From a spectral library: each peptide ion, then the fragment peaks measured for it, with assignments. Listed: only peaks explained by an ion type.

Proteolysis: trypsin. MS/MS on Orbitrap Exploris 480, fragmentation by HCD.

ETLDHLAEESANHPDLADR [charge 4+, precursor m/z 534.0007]
102.055	80	a1
110.071	51	imm(H)
131.082	5	SA-CO internal
159.076	4	SA internal
173.093	4	AE-CO internal
175.118	30	y1
201.087	6	AE internal
203.103	11	a2
213.087	19	b2-H2O
225.097	4	DH-CO internal
231.097	7	b2
252.110	7	NH internal
253.092	15	DH internal
323.147	5	ANH internal
343.673	9	y6++
361.183	9	y3
366.176	19	LDH internal
410.179	6	SANH internal
412.207	11	y7++
437.214	4	DHLA internal
469.228	11	y8++
474.264	16	y4
504.747	12	y9++
548.260	35	y10++
578.255	46	b5-H2O
589.290	7	y5
603.781	7	y11-H2O++
604.275	10	y11-NH3++
612.783	18	y11++
668.293	8	y12-H2O++
677.301	15	y12++
686.345	100	y6
691.340	50	b6-H2O
712.820	12	y13++
762.376	43	b7-H2O
769.369	5	y14++
823.408	10	y7
891.421	24	b8-H2O
937.451	5	y8
1020.460	5	b9-H2O
Conf.: 0.99

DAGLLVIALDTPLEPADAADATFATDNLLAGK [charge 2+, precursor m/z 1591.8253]
244.091	8	b3
275.171	25	y3
355.235	8	AGLL internal
357.176	37	b4
388.255	11	y4
456.242	10	DNLL internal
470.257	52	b5
551.312	8	b6-H2O
569.326	100	b6
615.378	8	y6
682.411	64	b7
725.455	11	a8
730.409	12	y7
735.443	11	b8-H2O
753.445	90	b8
831.450	11	y8
866.533	40	b9
902.485	18	y9
981.555	19	b10
1049.550	17	y10
1064.590	12	b11-H2O
1082.599	40	b11
1221.644	17	y12
1336.665	13	y13
1403.777	8	b14-H2O
1407.713	13	y14
1478.754	17	y15
1761.859	76	y18
1890.901	12	y19
2202.117	11	y22
2317.103	13	y23
Conf.: 0.99

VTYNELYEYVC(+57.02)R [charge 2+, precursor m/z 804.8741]
136.076	69	imm(Y)
173.128	24	a2
175.119	28	y1
183.112	9	b2-H2O
201.123	30	b2
237.123	12	TY-CO internal
244.092	16	NE internal
265.118	6	TY internal
278.113	17	YN internal
335.149	14	y2
346.177	15	b3-H2O
407.155	15	YNE internal
434.217	14	y3
461.206	9	b4-NH3
508.202	8	TYNE internal
590.244	6	b5-NH3
597.280	31	y4
607.269	10	b5
726.322	43	y5
889.385	100	y6
1002.469	63	y7
1131.513	32	y8
1228.526	6	y9-NH3
1245.555	41	y9
1391.598	5	y10-NH3
1408.623	25	y10
Conf.: 0.99

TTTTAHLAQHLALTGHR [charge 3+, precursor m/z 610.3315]
110.071	54	imm(H)
175.105	20	a2
175.119	35	y1
185.092	16	b2-H2O
200.103	33	AQ internal
203.103	28	b2
286.138	12	b3-H2O
452.755	11	y8++
470.246	28	y4
531.769	27	b10++
552.298	9	y10++
583.334	32	y5
588.303	9	b11++
623.829	9	b12++
654.369	83	y6
677.383	20	y12++
712.891	12	y13++
759.417	100	b15++
763.425	15	y14++
767.453	30	y7
813.944	46	y15++
904.498	10	y8
925.477	27	b9
1103.599	11	y10
Conf.: 0.99